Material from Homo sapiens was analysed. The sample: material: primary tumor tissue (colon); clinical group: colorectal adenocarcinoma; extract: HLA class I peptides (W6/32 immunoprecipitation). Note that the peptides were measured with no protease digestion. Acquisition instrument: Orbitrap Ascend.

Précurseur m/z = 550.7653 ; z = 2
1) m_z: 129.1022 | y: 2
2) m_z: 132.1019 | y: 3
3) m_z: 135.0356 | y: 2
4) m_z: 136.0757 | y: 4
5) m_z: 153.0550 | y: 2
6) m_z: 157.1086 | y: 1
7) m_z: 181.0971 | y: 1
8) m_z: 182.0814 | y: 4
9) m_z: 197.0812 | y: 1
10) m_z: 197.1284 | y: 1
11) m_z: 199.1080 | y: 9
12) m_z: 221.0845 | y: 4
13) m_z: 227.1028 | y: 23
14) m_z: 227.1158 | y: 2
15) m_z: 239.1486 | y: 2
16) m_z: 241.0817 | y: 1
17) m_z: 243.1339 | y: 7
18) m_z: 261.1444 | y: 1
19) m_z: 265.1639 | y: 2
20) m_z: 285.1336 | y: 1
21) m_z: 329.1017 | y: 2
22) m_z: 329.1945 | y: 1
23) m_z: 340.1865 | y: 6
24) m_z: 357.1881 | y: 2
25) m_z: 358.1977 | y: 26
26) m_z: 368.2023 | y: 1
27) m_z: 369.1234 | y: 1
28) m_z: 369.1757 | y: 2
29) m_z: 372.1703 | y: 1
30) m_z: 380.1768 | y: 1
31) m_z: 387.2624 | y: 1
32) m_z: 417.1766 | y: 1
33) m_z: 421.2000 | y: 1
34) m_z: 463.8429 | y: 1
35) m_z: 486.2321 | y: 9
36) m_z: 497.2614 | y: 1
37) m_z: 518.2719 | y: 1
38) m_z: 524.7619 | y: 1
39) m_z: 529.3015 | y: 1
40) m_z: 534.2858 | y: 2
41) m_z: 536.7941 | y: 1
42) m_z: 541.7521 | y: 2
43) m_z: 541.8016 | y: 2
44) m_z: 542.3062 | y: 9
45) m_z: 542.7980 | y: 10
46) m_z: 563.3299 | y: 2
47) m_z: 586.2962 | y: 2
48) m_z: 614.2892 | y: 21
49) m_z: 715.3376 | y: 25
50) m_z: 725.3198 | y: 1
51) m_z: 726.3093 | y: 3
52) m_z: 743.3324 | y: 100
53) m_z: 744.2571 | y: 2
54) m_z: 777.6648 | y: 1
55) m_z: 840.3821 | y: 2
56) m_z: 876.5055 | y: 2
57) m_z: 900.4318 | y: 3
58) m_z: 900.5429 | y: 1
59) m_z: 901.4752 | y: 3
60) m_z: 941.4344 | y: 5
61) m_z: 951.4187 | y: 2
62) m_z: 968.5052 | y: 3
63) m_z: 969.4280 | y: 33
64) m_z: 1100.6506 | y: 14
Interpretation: REAEQEPEL (99%)
Calculated monoisotopic mass: 1099.5146 Da; Error: +1.3 ppm; Share of listed intensity explained: 73%; Cleavages seen: 6 of 8; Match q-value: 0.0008; Protein's organism: Homo sapiens; Residues the ladder does not order: R1-A3
What each peak is: 132.10 y1; 199.11 int(EP-CO); 227.10 int(EP); 243.13 y2-H2O; 261.14 y2; 329.19 a3; 340.19 y3-H2O; 357.19 b3; 358.20 y3; 372.17 b6²⁺; 486.23 b4; 586.30 a5; 614.29 b5; 715.34 a6; 725.32 b6-H2O; 726.31 b6-NH3; 743.33 b6; 840.38 b7; 941.43 a8; 951.42 b8-H2O; 969.43 b8